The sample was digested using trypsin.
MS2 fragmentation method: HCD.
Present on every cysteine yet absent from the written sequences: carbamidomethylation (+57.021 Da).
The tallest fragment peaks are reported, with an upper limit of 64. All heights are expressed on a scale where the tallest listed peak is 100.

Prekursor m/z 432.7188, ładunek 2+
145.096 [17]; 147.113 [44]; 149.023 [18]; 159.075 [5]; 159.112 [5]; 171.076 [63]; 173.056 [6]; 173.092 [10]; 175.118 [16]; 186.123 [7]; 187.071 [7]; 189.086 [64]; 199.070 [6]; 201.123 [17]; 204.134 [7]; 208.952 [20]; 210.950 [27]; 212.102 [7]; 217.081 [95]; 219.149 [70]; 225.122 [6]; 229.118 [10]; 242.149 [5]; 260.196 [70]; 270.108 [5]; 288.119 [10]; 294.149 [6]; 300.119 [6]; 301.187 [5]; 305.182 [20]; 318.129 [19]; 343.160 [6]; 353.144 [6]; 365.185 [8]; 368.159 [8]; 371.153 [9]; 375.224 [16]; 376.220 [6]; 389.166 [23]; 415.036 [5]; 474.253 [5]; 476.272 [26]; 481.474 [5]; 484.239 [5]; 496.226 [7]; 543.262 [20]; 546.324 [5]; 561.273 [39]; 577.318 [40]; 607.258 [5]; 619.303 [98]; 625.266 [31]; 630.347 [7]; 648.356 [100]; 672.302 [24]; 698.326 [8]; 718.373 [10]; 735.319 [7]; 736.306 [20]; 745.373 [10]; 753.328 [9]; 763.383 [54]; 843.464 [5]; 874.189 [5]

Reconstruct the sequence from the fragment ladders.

The neutral mass is 863.423 Da for the 2+ precursor at m/z 432.7188.

We read the y series from the C-terminus, starting from water plus a proton (19.018):
y1 147.113: +128.095 = K
y2 260.196: +113.083 = L/I
y3 375.224: +115.028 = D
y4 476.272: +101.048 = T
y5 577.318: +101.046 = T
y6 648.356: +71.038 = A
y7 763.383: +115.027 = D
From the last y ion up to MH+: 101.05 = T

b ladder, read from the N-terminal end, beginning with a proton (1.007):
b2 217.081: +216.074 = perhaps D + T, or E + S (order unknown)
b3 288.119: +71.038 = A
b4 389.166: +101.047 = T

The assignment is TDATTDLK, and calculation gives its mass as 863.424 Da. Caveat: nothing in these steps tells L from I.

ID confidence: very high
Peaks accounted for:
* 145.096 = int(AT-CO)
* 147.113 = y1
* 159.075 = int(DA-CO)
* 173.092 = int(AT)
* 187.071 = int(DA)
* 189.086 = a2
* 199.070 = b2-H2O
* 201.123 = int(DL-CO)
* 217.081 = b2
* 229.118 = int(DL)
* 260.196 = y2
* 270.108 = b3-H2O
* 288.119 = b3
* 300.119 = int(TTD-H2O)
* 318.129 = int(TTD)
* 371.153 = b4-H2O
* 375.224 = y3
* 389.166 = b4
* 476.272 = y4
* 577.318 = y5
* 630.347 = y6-H2O
* 648.356 = y6
* 745.373 = y7-H2O
* 763.383 = y7
Likely interfering peptide: LQEMAM(ox)K (2+), giving b2 242.149, y2 294.149, y3 365.185, y4 496.226, y5 625.266, y6 753.328